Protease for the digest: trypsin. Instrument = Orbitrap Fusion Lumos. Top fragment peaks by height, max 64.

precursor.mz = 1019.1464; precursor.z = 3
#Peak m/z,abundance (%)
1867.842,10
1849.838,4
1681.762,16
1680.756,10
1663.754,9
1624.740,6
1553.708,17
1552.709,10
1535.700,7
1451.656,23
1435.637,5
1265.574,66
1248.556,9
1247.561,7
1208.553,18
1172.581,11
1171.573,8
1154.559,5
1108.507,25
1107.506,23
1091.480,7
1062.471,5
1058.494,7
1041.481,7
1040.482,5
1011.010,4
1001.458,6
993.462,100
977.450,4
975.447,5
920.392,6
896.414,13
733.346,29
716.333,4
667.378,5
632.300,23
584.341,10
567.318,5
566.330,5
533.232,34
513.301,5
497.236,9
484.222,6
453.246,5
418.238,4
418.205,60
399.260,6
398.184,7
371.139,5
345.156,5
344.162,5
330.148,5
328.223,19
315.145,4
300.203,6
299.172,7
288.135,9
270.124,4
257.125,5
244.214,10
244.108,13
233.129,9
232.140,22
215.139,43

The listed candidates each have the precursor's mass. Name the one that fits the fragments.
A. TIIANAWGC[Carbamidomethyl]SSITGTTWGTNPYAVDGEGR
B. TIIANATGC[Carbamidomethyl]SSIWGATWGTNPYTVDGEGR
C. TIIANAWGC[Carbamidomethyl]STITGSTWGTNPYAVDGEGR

B: TIIANATGC[Carbamidomethyl]SSIWGATWGTNPYTVDGEGR. Matched b and y ion counts: 10 for A, 19 for B and 9 for C.

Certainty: 99%
Matched peaks:
| m/z | ion |
|---|---|
| 215.139 | b2 |
| 232.140 | y2 |
| 244.108 | int. WG |
| 257.125 | int. ANA |
| 270.124 | int. TW-H2O |
| 288.135 | int. TW |
| 299.172 | int. IAN |
| 315.145 | int. WGA |
| 328.223 | b3 |
| 345.156 | int. TWG |
| 399.260 | b4 |
| 418.205 | y4 |
| 497.236 | y9++ |
| 513.301 | b5 |
| 533.232 | y5 |
| 566.330 | b6-H2O |
| 567.318 | b6-NH3 |
| 584.341 | b6 |
| 632.300 | y6 |
| 667.378 | b7-H2O |
| 733.346 | y7 |
| 896.414 | y8 |
| 975.447 | y9-H2O |
| 993.462 | y9 |
| 1058.494 | b11-H2O |
| 1107.506 | y10 |
| 1108.507 | y10 13C |
| 1171.573 | b12-H2O |
| 1172.581 | b12-H2O 13C |
| 1208.553 | y11 |
| 1247.561 | y12-H2O |
| 1248.556 | y12-NH3 |
| 1265.574 | y12 |
| 1451.656 | y13 |
| 1552.709 | y14 |
| 1553.708 | y14 13C |
| 1680.756 | y16 |
| 1681.762 | y16 13C |